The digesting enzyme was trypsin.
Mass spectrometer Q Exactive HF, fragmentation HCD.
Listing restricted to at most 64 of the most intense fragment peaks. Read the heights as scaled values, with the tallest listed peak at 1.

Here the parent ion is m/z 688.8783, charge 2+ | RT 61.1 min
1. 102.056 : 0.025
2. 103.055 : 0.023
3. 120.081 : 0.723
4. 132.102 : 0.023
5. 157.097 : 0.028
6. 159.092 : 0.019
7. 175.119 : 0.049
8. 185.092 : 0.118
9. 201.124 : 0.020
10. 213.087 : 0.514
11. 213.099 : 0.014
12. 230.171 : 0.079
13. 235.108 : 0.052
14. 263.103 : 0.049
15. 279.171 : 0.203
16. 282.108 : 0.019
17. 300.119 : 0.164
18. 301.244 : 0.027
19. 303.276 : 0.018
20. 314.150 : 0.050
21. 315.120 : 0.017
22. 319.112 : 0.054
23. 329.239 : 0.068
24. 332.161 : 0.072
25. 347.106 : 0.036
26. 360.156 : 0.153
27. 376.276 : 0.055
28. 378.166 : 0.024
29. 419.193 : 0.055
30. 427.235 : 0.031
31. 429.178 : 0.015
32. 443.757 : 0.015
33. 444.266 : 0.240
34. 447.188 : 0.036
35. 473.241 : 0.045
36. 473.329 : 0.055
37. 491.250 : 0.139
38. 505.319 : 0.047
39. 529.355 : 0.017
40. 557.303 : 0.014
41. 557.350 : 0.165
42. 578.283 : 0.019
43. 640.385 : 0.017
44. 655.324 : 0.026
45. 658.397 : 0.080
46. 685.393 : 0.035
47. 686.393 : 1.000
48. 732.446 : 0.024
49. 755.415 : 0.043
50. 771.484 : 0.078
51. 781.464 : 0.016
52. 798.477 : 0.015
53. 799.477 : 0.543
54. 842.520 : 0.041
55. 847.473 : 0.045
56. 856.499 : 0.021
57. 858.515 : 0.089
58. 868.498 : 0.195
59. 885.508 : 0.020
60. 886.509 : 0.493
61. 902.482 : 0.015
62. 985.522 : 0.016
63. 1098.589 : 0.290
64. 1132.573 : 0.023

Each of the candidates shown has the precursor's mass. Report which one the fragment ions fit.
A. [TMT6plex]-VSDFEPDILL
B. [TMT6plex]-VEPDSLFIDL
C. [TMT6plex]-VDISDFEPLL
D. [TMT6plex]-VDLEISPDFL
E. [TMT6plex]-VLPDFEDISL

Pick D, [TMT6plex]-VDLEISPDFL. b and y ions matched to peaks: 3 for A, 2 for B, 5 for C, 11 for D and 2 for E.

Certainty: 99%
What each peak is: imm(E) 102.056, imm(F) 120.081, y(1) 132.102, internal SP-CO 157.097, internal SP 185.092, internal IS 201.124, internal PD 213.087, cleaved tag 230.171, internal DF-CO 235.108, internal DF 263.103, y(2) 279.171, internal SPD-H2O 282.108, internal SPD 300.119, a(1) 301.244, b(1) 329.239, internal PDF 360.156, b(2) 444.266, internal SPDF 447.188, y(4)-H2O 473.241, y(4) 491.250, a(3) 529.355, b(3) 557.350, y(5) 578.283, a(4) 658.397, b(4) 686.393, a(5) 771.484, b(5)-H2O 781.464, b(5) 799.477, a(6) 858.515, b(6)-H2O 868.498, b(6) 886.509, b(8) 1098.589